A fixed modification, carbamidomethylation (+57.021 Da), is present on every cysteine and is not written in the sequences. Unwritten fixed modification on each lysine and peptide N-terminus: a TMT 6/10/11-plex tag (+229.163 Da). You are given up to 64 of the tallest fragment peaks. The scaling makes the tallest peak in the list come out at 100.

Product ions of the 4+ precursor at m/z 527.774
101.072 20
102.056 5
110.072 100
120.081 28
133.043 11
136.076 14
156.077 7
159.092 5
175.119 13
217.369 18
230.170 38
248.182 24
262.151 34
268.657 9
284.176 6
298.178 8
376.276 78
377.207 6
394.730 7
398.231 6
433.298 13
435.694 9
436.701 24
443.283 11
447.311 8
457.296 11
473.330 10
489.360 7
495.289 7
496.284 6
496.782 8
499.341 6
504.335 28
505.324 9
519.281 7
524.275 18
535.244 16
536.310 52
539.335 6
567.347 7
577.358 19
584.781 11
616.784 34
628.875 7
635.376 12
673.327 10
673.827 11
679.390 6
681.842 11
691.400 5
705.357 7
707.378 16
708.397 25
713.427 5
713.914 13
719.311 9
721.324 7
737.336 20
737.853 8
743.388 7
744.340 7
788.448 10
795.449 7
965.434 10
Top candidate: M(+15.99)FVNNEHDLQVCK, high
Molecular formula: C85[13C]8H148N22[15N]2O27S2
Theoretical neutral mass: 2107.0596 Da
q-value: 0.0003
From protein: AP2-associated protein kinase 1 (Aak1, P0C1X8)
Organism: Rattus norvegicus
Observed mass: 2107.067 Da
Order taken from the database: V3-D8
Peak identities: imm(H) = 110.072, y1 = 376.276, y2 = 536.310, cleaved tag = 230.170, b8 2+ = 616.784, imm(F) = 120.081, imm(Q) = 101.072, b2 = 524.275, y3 = 635.376, imm(C(cam)) = 133.043, b9 2+ iso1 = 673.827, b9 2+ = 673.327, y2 2+ = 268.657, y2-NH3 = 519.281, b1 = 377.207, imm(E) = 102.056

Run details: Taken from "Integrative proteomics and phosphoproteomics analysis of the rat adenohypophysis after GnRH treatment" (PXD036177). The analysed material came from Rattus norvegicus. Protease: trypsin. Spectra were recorded on Q Exactive HF using HCD fragmentation.